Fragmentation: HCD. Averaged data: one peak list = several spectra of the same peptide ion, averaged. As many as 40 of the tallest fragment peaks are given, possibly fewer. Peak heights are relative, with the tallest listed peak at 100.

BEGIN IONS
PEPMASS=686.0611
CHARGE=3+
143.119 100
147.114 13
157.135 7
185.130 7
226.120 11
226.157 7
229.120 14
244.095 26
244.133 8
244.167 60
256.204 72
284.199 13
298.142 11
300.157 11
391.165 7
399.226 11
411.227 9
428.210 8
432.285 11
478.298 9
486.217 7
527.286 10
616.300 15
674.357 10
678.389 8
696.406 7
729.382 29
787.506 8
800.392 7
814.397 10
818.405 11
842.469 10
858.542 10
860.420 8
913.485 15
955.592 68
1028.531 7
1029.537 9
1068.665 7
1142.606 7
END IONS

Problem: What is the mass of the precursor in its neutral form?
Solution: 2055.161 Da [(m/z − 1.00728) × 3].

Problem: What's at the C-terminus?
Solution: The residue is lysine (K).

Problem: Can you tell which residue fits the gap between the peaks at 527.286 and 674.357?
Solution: Peak-to-peak difference 147.071; matches phenylalanine (F), residue mass 147.068.

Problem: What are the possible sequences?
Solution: (+57.02)-LLDQFADKIPAELLTALK
How sure: 99%

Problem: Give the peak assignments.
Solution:
m/z 143.119: a1
m/z 147.114: y1
m/z 157.135: int. AL-CO
m/z 185.130: int. AL
m/z 229.120: int. LD
m/z 244.095: int. DQ
m/z 244.133: int. DK
m/z 256.204: a2
m/z 284.199: b2
m/z 298.142: int. PAE
m/z 391.165: int. DQF
m/z 399.226: b3
m/z 411.227: int. IPAE
m/z 432.285: y4
m/z 478.298: y9++
m/z 527.286: b4
m/z 674.357: b5
m/z 787.506: y7
m/z 858.542: y8
m/z 860.420: b7
m/z 955.592: y9
m/z 1068.665: y10

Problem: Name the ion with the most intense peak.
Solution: Ion a1 is the peak at m/z 143.119: the first residue (L), charge 1+, minus CO.

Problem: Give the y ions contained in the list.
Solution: y1, y4, y7, y8, y9 and y10.